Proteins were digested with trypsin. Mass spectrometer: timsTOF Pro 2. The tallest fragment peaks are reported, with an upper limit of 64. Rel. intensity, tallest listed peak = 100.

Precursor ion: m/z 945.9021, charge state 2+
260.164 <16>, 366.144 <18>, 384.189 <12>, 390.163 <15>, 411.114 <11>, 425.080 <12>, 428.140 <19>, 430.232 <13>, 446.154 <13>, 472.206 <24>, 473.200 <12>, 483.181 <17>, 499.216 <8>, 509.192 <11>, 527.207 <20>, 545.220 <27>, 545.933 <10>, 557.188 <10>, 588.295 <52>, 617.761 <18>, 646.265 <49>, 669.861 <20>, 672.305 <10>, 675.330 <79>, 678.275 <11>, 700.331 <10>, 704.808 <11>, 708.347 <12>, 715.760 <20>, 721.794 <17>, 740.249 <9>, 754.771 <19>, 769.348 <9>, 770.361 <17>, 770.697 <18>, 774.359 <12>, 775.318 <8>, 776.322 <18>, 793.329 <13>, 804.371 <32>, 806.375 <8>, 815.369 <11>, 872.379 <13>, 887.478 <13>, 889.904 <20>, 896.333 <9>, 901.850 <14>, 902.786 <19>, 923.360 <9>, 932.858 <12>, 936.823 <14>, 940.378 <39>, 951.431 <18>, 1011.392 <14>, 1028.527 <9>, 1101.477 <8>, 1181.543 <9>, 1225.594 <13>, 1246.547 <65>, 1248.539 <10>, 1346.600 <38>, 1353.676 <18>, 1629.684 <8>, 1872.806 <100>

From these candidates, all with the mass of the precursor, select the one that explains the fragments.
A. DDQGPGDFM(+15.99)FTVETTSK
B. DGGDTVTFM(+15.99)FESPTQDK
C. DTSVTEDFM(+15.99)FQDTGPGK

Chosen: B (DGGDTVTFM(+15.99)FESPTQDK).

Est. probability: 99%
Annotation: b5-H2O at 428.140; b5 at 446.154; b6-H2O at 527.207; b6 at 545.220; y5 at 588.295; b7 at 646.265; y6 at 675.330; b8-H2O at 775.318; b8 at 793.329; y7 at 804.371; b9 at 940.378; y8 at 951.431; y10-CH4SO at 1181.543; y11 at 1346.600; b15 at 1629.684